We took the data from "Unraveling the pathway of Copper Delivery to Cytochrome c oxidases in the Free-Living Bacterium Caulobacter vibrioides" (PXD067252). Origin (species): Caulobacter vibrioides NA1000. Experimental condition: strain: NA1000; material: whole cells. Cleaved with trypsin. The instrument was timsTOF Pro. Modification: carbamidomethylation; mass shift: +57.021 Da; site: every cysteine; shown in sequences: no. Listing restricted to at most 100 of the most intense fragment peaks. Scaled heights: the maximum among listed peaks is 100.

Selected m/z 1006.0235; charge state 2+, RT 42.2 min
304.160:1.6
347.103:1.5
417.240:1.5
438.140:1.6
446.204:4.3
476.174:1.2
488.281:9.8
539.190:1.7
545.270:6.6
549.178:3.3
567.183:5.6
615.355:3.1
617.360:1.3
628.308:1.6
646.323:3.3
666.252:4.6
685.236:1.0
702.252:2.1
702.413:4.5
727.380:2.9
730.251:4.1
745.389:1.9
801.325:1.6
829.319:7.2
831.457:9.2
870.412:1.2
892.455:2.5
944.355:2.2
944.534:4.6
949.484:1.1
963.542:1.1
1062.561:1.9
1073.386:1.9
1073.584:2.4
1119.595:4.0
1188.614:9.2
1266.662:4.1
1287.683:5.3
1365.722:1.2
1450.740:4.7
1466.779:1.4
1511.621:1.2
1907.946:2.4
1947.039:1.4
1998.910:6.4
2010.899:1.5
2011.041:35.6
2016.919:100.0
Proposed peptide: M[Oxidation]QGLVTVFGGSGFVGGQVVR
Probability correct: 90%
Formula: C89H143N25O26S
Mass error: -1.6 ppm
Bonds covered: 7 of 19
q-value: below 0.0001
Protein match: NADH-ubiquinone oxidoreductase subunit (CCNA_03718, A0A0H3CCA7)
Organism: Caulobacter vibrioides
Precursor neutral mass: 2010.032 Da
Order not shown by the fragments: M1-L4, G10-V14, G15-R20
What each peak is: 2011.041: prec, 831.457: y17-NH3^2+, 545.270: b5, 446.204: b4, 1266.662: y13, 1119.595: y12, 646.323: b6, 615.355: y6, 727.380: b7-H2O, 892.455: b8, 745.389: b7, 1062.561: y11, 628.308: b6-H2O, 1466.779: y15, 1365.722: y14, 949.484: b9